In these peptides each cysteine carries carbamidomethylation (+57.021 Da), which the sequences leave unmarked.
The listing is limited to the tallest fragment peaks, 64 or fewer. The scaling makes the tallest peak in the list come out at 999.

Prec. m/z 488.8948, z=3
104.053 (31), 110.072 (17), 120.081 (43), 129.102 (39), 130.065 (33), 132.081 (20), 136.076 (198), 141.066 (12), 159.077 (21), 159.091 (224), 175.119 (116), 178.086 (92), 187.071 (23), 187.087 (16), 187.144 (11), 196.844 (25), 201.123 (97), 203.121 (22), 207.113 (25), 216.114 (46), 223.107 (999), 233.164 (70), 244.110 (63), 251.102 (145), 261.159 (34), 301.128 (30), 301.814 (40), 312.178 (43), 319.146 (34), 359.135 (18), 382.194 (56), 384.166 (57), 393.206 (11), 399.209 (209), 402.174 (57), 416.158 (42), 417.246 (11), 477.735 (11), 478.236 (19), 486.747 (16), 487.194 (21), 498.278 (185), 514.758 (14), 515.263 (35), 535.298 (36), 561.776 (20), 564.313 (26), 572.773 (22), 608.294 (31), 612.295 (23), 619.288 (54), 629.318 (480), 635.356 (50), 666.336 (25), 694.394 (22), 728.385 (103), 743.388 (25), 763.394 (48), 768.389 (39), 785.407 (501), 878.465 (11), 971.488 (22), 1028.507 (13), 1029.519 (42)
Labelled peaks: y1+ (175.12) | y2+ (312.18) | y3+ (399.21) | y4+ (498.28) | y5+ (629.32) | y6+ (728.39) | y7+ (785.41) | y7++ (393.21) | y8+ (971.49) | y9+ (1028.51) | y9++ (514.76) | b2+ (251.10) | y5-NH3+ (612.30) | y8-NH3++ (477.74) | a2+ (223.11) | AD-CO internal (159.08) | AD internal (187.07) | GW-CO internal (216.11) | GW internal (244.11) | GWG internal (301.13) | DGW internal (359.14) | DGWG internal (416.16) | imm M (104.05) | imm H (110.07) | imm Y (136.08) | imm W (159.09)
Best hit: SYADGWGVMVSHR - confident, 99%
PTMs: none; Error: +0.7 ppm; Intensity explained: 73%; Protein match: Enolase (SMACR_00379, A0A8S8ZQ61); Precursor neutral mass: 1463.663 Da

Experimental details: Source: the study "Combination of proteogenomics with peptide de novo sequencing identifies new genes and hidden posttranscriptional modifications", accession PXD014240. Sample species: Sordaria macrospora. Conditions of this sample: strain: R19027 (wild type); genotype: wild type; genome: PRJNA391581; material: mycelium; time: 7 days; medium: BMM liquid medium; method: trypsin digestion, pH 8. The protein sample was treated with trypsin for digestion.